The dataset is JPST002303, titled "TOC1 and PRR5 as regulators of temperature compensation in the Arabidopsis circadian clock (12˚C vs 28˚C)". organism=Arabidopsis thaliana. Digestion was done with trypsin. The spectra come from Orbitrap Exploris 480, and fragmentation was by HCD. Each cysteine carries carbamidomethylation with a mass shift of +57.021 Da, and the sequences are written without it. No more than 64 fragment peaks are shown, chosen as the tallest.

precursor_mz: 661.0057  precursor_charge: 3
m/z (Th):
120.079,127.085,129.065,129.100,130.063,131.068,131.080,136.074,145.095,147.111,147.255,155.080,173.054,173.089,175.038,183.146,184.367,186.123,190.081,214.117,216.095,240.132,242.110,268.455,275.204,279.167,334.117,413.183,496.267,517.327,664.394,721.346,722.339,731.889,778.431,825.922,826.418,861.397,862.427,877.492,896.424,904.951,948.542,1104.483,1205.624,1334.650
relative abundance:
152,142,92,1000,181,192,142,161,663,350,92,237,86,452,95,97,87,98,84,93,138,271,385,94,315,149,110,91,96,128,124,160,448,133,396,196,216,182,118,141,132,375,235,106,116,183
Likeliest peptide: ATSAGMKEQEAVNFLEKK - 0.99
Mods: none; Calculated monoisotopic mass: 1979.9986 Da; Error: -1.7 ppm; Share of listed intensity explained: 62%; Cleavages seen: 10 of 17; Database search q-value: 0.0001; Measured neutral mass: 1979.995 Da; Residues whose order the peaks leave open: A1-T2, S3-A4, G5-M6, K7-E10, L15-E16
Annotation:
- 120.079: imm F
- 129.065: internal-AG
- 129.100: y1-H2O
- 145.095: a2
- 147.111: y1
- 155.080: b2-H2O
- 173.089: b2
- 186.123: internal-VN-CO
- 214.117: internal-VN
- 216.095: internal-SAG
- 242.110: b3-H2O
- 275.204: y2
- 517.327: y4
- 664.394: y5
- 731.889: y12²⁺
- 778.431: y6
- 825.922: y14²⁺
- 826.418: y14²⁺ 13C
- 904.951: y16²⁺
- 948.542: y8
- 1104.483: b11